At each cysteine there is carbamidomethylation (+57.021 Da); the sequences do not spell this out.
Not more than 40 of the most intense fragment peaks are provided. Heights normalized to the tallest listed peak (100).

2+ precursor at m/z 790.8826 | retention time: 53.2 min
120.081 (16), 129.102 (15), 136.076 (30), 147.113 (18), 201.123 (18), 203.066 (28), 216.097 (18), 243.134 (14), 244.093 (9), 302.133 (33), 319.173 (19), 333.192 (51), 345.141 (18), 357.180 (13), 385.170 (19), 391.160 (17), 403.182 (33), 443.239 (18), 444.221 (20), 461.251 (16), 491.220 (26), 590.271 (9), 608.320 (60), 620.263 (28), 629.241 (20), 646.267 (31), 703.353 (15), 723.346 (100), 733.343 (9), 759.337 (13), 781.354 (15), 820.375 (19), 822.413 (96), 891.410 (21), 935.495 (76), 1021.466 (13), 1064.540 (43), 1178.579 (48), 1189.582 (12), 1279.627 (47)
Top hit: SDVTNQ(+0.98)LVDFQWK
Confidence: strong, 95%
Close rivals: -
Modifications: deamidation on Q6
Chemical formula: C71H105N17O24
Calculated mass: 1579.7518 Da
Matched intensity: 78%
Taxon: Homo sapiens
Ion assignments: 147.11 [y1 +K], 333.19 [y2 +W], 461.25 [y3 +Q], 608.32 [y4 +F], 723.35 [y5 +D], 822.41 [y6 +V], 935.50 [y7 +L], 1064.54 [y8 +Q(+0.98)], 1178.58 [y9 +N], 1279.63 [y10 +T], 203.07 [b2 +SD], 302.13 [b3 +V], 403.18 [b4 +T], 646.27 [b6 +NQ(+0.98)], 129.10 [y1-H2O], 443.24 [y3-H2O], 444.22 [y3-NH3], 385.17 [b4-H2O], 629.24 [b6-NH3], 201.12 [int(VT)], 216.10 [int(TN)], 243.13 [int(Q(+0.98)L)], 244.09 [int(NQ(+0.98))], 345.14 [int(TNQ(+0.98))], 391.16 [int(DFQ)], 120.08 [F immonium]

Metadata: Sampled organism(s): Homo sapiens. Proteolysis was carried out with trypsin. Fragmentation method: HCD.